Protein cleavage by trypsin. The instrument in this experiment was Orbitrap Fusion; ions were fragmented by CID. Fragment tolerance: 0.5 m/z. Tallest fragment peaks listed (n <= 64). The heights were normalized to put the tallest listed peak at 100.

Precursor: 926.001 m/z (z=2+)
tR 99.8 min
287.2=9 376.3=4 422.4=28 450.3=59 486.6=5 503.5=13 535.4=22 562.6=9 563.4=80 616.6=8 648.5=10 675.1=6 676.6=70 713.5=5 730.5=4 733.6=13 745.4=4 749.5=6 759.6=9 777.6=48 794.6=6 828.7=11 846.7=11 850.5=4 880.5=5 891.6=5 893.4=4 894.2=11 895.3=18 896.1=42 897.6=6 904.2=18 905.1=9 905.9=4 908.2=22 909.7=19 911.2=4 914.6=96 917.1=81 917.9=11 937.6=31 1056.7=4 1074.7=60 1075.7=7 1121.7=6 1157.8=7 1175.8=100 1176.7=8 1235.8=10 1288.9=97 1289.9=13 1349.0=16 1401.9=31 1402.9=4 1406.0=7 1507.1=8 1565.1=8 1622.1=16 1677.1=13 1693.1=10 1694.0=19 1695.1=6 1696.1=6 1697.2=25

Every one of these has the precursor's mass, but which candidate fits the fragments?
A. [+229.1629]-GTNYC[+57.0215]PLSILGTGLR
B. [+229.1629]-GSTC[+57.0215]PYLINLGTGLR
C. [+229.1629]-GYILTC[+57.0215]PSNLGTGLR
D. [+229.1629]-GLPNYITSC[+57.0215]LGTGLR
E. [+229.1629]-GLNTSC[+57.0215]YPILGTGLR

Answer: C ([+229.1629]-GYILTC[+57.0215]PSNLGTGLR). In terms of matched b and y ions, the counts are 10 for A, 13 for B, 21 for C, 10 for D and 9 for E.

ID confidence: 99%
Identified fragments: 287.2 [b1] | 422.4 [a2] | 450.3 [b2] | 503.5 [y5] | 535.4 [a3] | 563.4 [b3] | 616.6 [y6] | 648.5 [a4] | 676.6 [b4] | 713.5 [y7-NH3] | 730.5 [y7] | 749.5 [a5] | 759.6 [b5-H2O] | 777.6 [b5] | 897.6 [y9-NH3] | 909.7 [a6] | 914.6 [y9] | 917.1 [prec-H2O²⁺] | 937.6 [b6] | 1056.7 [y10-H2O] | 1074.7 [y10] | 1075.7 [y10 iso1] | 1121.7 [b8] | 1157.8 [y11-H2O] | 1175.8 [y11] | 1176.7 [y11 iso1] | 1235.8 [b9] | 1288.9 [y12] | 1289.9 [y12 iso1] | 1349.0 [b10] | 1401.9 [y13] | 1402.9 [y13 iso1] | 1406.0 [b11] | 1507.1 [b12] | 1565.1 [y14] | 1677.1 [b14]